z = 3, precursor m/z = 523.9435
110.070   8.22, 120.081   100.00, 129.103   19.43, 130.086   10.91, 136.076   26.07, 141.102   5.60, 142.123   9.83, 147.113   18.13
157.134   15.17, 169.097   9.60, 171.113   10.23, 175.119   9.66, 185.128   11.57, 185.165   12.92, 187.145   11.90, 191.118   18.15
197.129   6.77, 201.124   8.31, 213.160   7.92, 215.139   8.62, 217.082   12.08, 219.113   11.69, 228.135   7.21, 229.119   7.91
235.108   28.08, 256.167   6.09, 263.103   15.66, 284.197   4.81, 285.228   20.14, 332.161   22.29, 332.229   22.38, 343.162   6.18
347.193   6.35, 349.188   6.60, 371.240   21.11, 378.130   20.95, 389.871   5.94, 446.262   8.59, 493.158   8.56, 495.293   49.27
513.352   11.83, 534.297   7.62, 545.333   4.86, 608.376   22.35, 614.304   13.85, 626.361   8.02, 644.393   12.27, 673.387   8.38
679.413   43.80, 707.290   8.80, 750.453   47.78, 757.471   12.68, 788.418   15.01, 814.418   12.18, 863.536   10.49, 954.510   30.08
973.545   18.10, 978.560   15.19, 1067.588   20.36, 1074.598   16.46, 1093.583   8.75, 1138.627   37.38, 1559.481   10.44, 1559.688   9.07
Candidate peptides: {"ITDFDDLAAIYK(cam)K": 0.90}
Molecular formula: C72H112N16O23
Theoretical neutral mass: 1568.8086 Da
Error: +0.0 ppm
Protein match: Cytoplasmic filament protein A (cfpA, Q9RR47)
Protein positions: 436-448
Measured neutral mass: 1568.809 Da
Peak labels: Imm-F = 120.081, y1-H2O = 129.103, y1-NH3 = 130.086, Imm-Y = 136.076, y1 = 147.113, int LA-CO = 157.134, int LA = 185.128, a2 = 187.145, b2-H2O = 197.129, int DL-CO = 201.124, b2 = 215.139, int TD = 217.082, int DL = 229.119, int DF-CO = 235.108, int LAA = 256.167, int DF = 263.103, y2 = 332.229, int YK(cam) = 349.188, int DFD = 378.130, int DFDD = 493.158, y3 = 495.293, y4 = 608.376, y5 = 679.413, b6 = 707.290, y6 = 750.453, y7 = 863.536, y8 = 978.560, y9 = 1093.583

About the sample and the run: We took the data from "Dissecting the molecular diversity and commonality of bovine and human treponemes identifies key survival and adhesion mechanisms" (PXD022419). Conditions of this sample: organism: Treponema phagedenis; material: cell pellet. The digesting enzyme was trypsin. Which instrument? Q Exactive.